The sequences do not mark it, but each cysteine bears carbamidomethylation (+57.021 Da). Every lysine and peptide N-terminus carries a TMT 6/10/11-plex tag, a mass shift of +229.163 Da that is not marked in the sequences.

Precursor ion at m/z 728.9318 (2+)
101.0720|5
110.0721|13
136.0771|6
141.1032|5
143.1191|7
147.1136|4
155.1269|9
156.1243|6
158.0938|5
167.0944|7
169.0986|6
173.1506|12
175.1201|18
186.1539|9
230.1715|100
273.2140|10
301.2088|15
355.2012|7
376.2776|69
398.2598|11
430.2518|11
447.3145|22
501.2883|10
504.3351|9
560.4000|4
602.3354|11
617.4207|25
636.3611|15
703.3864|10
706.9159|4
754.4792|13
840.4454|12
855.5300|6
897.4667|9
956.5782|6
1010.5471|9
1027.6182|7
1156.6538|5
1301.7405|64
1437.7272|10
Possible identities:
- AEATTHGIAK (almost certain, 99%)
Modified residues: only the fixed ones
Share of listed intensity explained: 63%
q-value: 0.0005
Species: Cupriavidus necator
Precursor neutral mass: 1455.849 Da
Order taken from the database: none
Assigned peaks: 230.1715 -> whole tag; 376.2776 -> y1; 617.4207 -> y4; 447.3145 -> y2; 301.2088 -> b1; 754.4792 -> y5; 110.0721 -> imm(H); 840.4454 -> b6; 430.2518 -> b2; 602.3354 -> b4; 703.3864 -> b5; 501.2883 -> b3; 273.2140 -> a1; 897.4667 -> b7; 1010.5471 -> b8; 1027.6182 -> y8; 956.5782 -> y7; 855.5300 -> y6; 1156.6538 -> y9; 560.4000 -> y3

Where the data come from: Taxon: Cupriavidus necator H16. Conditions of this sample: strain: H16; material: cells. The proteins were cleaved with trypsin. MS/MS acquired on Q Exactive. Multiply charged fragments may be listed at their singly charged m/z, since the data were charge-deconvoluted.